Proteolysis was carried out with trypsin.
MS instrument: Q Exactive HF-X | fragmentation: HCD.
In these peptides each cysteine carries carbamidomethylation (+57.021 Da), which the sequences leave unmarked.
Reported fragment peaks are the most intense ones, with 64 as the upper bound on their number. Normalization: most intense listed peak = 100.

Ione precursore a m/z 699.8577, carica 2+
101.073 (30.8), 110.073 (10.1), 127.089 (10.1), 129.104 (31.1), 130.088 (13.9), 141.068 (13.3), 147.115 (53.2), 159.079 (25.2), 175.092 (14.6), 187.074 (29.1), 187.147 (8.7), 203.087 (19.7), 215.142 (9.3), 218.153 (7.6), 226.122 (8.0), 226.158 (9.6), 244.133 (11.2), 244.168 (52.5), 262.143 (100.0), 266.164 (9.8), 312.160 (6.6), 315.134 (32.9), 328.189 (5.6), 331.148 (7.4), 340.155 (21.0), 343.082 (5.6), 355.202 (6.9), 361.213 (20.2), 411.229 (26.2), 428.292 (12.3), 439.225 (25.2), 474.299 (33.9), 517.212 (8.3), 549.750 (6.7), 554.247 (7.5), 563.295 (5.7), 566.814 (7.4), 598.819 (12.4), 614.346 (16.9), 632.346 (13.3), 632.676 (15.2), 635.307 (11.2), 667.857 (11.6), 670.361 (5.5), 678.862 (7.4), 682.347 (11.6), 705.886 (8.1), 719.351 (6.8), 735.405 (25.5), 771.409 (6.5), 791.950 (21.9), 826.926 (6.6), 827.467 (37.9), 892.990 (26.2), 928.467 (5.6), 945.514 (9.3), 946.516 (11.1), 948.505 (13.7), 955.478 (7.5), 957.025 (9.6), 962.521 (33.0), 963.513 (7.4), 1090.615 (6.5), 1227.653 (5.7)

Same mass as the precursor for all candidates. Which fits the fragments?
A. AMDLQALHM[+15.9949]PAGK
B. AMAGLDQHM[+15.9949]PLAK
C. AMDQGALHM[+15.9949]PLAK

Chosen: B (AMAGLDQHM[+15.9949]PLAK). Ion types: b and y; matched: 3 for A, 8 for B and 5 for C.

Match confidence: very strong
Fragment assignments: 147.115 (y1) | 218.153 (y2) | 428.292 (y4) | 955.478 (y8) | 563.295 (y10^2+) | 598.819 (y11^2+) | 203.087 (b2) | 331.148 (b4) | 129.104 (y1-18) | 130.088 (y1-17) | 566.814 (y11-64^2+) | 175.092 (a2) | 667.857 (prec-64^2+) | 101.073 (Imm-Q) | 110.073 (Imm-H)